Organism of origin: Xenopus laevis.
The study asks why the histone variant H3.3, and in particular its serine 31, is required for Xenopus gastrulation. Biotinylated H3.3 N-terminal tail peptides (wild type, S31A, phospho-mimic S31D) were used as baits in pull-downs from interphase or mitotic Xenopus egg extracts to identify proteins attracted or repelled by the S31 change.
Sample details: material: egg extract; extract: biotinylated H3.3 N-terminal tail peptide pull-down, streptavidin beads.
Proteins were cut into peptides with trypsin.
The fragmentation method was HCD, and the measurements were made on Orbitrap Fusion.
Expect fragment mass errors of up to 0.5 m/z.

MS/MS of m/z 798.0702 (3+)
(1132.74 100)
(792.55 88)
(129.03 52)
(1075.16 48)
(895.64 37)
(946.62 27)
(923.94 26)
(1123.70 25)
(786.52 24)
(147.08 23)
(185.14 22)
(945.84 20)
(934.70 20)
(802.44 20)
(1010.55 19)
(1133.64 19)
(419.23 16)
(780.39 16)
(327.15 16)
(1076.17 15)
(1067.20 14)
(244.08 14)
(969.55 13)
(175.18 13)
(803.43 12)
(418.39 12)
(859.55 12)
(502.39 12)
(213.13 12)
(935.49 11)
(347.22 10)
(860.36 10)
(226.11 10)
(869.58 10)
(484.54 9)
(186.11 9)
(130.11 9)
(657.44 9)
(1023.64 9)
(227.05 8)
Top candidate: KDEETGESIRNASSTLQQASLK (confidence 99%)
Modifications: none
Elemental formula: C97H166N30O40
Calculated monoisotopic mass: 2391.1878 Da
Precursor error: +0.4 ppm
Intensity explained: 53%
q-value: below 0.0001
Neutral mass: 2391.189 Da
Peaks accounted for:
(1132.74 100) = y_21++
(792.55 88) = ?
(129.03 52) = y_1-H2O
(1075.16 48) = y_20++
(895.64 37) = y_17++
(946.62 27) = ?
(923.94 26) = b_17++
(1123.70 25) = b_21++ or y_21-H2O++
(786.52 24) = ?
(147.08 23) = y_1
(185.14 22) = ?
(945.84 20) = y_18++
(934.70 20) = ?
(802.44 20) = y_15++
(1010.55 19) = y_19++
(1133.64 19) = ?
(419.23 16) = ?
(780.39 16) = ?
(327.15 16) = ?
(1076.17 15) = ?
(1067.20 14) = b_20++
(244.08 14) = b_2
(969.55 13) = ?
(175.18 13) = ?
(803.43 12) = ?
(418.39 12) = y_4
(859.55 12) = ?
(502.39 12) = b_4 or b_14+++
(213.13 12) = ?
(935.49 11) = ?
(347.22 10) = y_3
(860.36 10) = ?
(226.11 10) = b_2-H2O
(869.58 10) = ?
(484.54 9) = ?
(186.11 9) = ?
(130.11 9) = ?
(657.44 9) = ?
(1023.64 9) = b_19++
(227.05 8) = ?